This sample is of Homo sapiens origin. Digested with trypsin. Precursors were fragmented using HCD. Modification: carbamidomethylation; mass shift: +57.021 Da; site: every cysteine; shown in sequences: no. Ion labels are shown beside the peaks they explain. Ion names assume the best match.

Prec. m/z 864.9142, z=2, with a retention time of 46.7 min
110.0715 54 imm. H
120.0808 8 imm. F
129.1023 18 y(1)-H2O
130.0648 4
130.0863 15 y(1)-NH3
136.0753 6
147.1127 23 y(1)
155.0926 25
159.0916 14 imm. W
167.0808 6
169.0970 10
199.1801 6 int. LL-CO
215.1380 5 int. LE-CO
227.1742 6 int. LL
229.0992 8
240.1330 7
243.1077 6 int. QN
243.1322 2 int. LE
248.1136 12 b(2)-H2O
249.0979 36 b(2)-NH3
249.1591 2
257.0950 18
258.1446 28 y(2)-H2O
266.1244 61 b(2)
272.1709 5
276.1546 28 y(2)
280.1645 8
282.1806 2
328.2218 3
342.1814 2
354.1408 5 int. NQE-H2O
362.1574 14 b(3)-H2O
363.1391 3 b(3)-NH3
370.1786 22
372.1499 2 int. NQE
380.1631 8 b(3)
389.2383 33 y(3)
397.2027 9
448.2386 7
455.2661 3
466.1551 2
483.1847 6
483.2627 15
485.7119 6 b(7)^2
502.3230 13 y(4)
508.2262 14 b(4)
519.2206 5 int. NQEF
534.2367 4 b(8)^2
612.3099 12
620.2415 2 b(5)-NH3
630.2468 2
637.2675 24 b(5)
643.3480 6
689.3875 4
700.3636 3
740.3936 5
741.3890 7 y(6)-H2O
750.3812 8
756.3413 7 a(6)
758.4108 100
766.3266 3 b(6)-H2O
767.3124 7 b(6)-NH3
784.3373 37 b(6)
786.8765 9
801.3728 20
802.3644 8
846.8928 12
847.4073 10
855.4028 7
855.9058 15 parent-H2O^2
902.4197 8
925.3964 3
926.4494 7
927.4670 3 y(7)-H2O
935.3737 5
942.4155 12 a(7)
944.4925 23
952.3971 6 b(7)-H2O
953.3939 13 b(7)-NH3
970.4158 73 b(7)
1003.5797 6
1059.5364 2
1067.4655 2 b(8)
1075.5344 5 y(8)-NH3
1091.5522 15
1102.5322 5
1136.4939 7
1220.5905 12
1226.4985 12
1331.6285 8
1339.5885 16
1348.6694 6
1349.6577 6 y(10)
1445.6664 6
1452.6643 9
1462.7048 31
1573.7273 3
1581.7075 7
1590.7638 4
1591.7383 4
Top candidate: HQNQEFWPCLLEK (0.99)
PTMs: only the fixed ones | Chemical formula: C78H113N21O22S | Theoretical neutral mass: 1727.8090 Da | Precursor error: +2.8 ppm | Bonds covered: 11 of 12 | From protein: Calpain-13 (CAPN13, Q6MZZ7) | Residues whose order the peaks leave open: H1-Q2